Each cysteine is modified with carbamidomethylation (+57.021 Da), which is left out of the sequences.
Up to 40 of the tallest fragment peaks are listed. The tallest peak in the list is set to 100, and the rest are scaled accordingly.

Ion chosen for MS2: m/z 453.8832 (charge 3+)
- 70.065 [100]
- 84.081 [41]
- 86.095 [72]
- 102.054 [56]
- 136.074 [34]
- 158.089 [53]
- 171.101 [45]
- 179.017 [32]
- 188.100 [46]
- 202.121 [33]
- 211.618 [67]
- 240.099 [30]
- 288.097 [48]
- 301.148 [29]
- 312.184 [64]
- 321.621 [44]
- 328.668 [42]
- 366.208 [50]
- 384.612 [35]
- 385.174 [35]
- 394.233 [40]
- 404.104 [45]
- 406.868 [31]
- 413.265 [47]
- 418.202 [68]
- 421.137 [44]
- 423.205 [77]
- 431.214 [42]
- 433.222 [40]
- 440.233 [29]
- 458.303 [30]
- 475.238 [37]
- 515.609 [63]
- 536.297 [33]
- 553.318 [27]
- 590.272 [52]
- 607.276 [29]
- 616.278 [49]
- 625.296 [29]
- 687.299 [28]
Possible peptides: unidentified
Measured neutral mass: 1358.628 Da

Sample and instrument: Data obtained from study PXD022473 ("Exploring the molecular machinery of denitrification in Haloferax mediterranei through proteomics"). The sample under study is from Haloferax mediterranei ATCC 33500. Experimental condition: strain: R-4 (ATCC 33500); material: membrane fraction (detergent micelles); genotype: wild type; treatment: anaerobic with 50 mM nitrate (denitrifying); time: 6 days anaerobic incubation; medium: 20% salt water with 0.5% yeast extract; extract: Triton X-100 solubilised membrane proteins; method: reversed-phase peptide LC, positive ESI QTOF, Auto MS/MS. Peptides were produced with trypsin as the protease. The peptide ions were fragmented by CID.